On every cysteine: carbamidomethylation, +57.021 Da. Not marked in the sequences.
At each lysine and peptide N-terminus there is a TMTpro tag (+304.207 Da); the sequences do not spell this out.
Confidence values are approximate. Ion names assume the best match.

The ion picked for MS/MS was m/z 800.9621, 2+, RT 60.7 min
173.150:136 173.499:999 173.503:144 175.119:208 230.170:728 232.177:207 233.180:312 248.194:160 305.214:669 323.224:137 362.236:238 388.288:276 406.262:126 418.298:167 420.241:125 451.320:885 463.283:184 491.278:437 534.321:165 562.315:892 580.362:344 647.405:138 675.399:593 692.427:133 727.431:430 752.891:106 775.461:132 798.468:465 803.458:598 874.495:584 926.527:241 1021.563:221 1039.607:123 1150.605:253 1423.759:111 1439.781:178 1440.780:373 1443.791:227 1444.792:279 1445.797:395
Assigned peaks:
305.214	whole tag
362.236	b1
451.320	y1
463.283	a2
491.278	b2
534.321	a3
562.315	b3
580.362	y2
647.405	a4
675.399	b4
727.431	y3
775.461	a5
798.468	y4
803.458	b5
874.495	b6
926.527	y5
1021.563	b7
1039.607	y6
1150.605	b8
Leading candidate: GEALQAFEK (firm)
Modifications: only the fixed ones | Monoisotopic mass: 1599.9118 Da | Explained intensity: 58% | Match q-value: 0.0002 | Neutral mass: 1599.910 Da

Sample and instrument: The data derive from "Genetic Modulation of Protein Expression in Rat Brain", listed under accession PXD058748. The sample is from Rattus norvegicus. The proteins had been digested by trypsin. MS instrument: Orbitrap Fusion | fragmentation: HCD.